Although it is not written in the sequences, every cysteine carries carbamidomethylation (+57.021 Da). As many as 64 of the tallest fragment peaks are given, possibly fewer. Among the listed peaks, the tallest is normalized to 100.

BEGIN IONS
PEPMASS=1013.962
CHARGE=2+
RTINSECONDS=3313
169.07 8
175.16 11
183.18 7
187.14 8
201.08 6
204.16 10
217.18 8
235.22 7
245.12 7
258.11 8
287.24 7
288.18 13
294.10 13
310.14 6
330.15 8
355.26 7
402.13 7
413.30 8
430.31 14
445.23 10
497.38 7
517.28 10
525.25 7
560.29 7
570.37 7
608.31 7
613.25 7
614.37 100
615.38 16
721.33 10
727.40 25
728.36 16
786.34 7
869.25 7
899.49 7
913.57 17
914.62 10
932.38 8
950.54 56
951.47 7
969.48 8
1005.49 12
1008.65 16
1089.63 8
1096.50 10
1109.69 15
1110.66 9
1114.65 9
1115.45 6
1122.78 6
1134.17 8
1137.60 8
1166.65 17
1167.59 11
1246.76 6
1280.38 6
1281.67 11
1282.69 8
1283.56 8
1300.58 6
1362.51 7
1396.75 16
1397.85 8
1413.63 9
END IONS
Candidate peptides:
1. SGAGGDGEDDGPVWIPSPASR	secure, 99%
PTMs: none | Molecular formula: C85H127N25O33 | Calculated mass: 2025.9028 Da | Matched intensity: 48% | Cleavages seen: 12 of 20 | Protein: Alpha-protein kinase 3 (ALPK3, Q96L96) | Protein positions: 17-37 | Taxon: Homo sapiens | Measured neutral mass: 2025.909 Da | Residues the ladder does not order: S1-G5, G7-E8, P12-V13, P18-S20
Fragment annotation: 175.16 [y1], 430.31 [y4], 517.28 [y5], 614.37 [y6], 727.40 [y7], 913.57 [y8], 1109.69 [y10], 1166.65 [y11], 1281.67 [y12], 1396.75 [y13], 330.15 [b5], 445.23 [b6], 1300.58 [b14], 1413.63 [b15], 413.30 [y4-17], 613.25 [b8-18], 1096.50 [b13-18], 1283.56 [b14-17], 615.38 [y6 M+1], 914.62 [y8 M+1], 1110.66 [y10 M+1], 1167.59 [y11 M+1], 1397.85 [y13 M+1]

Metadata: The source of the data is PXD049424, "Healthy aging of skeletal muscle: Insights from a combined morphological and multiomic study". Material from Homo sapiens was analysed. The sample: material: skeletal muscle biopsy; clinical group: healthy (no neuromuscular disorder); extract: whole tissue protein lysate, tryptic digest. The digestion used trypsin. Instrument: Orbitrap Fusion Lumos, HCD. MS2 resolution: low (0.5 m/z tolerance).